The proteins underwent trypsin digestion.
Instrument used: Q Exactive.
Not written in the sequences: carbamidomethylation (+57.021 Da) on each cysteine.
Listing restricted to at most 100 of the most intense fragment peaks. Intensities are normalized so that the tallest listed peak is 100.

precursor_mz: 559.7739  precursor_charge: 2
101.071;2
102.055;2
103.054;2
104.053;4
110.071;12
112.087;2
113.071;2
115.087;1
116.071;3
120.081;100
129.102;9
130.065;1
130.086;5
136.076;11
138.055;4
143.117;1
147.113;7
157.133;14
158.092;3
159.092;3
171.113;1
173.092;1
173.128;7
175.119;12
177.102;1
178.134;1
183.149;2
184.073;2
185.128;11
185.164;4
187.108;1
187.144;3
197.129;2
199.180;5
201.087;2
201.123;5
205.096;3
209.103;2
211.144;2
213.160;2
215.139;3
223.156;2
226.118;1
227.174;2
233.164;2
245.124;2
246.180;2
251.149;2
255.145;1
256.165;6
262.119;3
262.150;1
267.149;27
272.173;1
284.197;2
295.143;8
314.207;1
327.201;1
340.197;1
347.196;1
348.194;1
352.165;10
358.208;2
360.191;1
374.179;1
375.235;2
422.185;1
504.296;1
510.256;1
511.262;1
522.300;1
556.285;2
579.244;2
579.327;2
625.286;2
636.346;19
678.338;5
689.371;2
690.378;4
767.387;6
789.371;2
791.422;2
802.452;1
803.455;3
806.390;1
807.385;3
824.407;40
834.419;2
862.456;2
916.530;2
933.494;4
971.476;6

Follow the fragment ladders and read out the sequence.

The precursor's neutral mass is 1117.533 Da, given m/z 559.7739 and charge 2+.

From the C-terminus, the y series, with water plus one proton (19.018) as its origin:
y1 175.119: +156.101 = R
y2 262.150: +87.031 = S
y3 375.235: +113.085 = L/I
y4 522.300: +147.065 = F
y5 579.327: +57.027 = G
y6 636.346: +57.019 = G
y7 767.387: +131.041 = M
y8 824.407: +57.020 = G
y9 971.476: +147.069 = F
End of the y ladder to MH+: 147.06 = F

b fragments, read from the N-terminus, starting with one proton (1.007):
b2 295.143: +294.136 = tentatively F + F
b3 352.165: +57.022 = G

Answer: the peptide is FFGMGGFLSR, with calculated mass 1117.538 Da. Caveat: nothing in these steps tells L from I.

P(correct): 0.99
Interpreted peaks:
175.119 → y1 +R
262.150 → y2 +S
375.235 → y3 +L
522.300 → y4 +F
579.327 → y5 +G
636.346 → y6 +G
767.387 → y7 +M
824.407 → y8 +G
971.476 → y9 +F
295.143 → b2 +FF
352.165 → b3 +G
158.092 → y1-NH3
245.124 → y2-NH3
358.208 → y3-NH3
504.296 → y4-H2O
806.390 → y8-H2O
807.385 → y8-NH3
579.244 → b6-H2O
267.149 → a2
173.128 → internal LS-CO
177.102 → internal FG-CO
201.123 → internal LS
205.096 → internal FG
262.119 → internal GGF
348.194 → internal FLS
104.053 → imm. M
112.087 → imm. R-NH3
120.081 → imm. F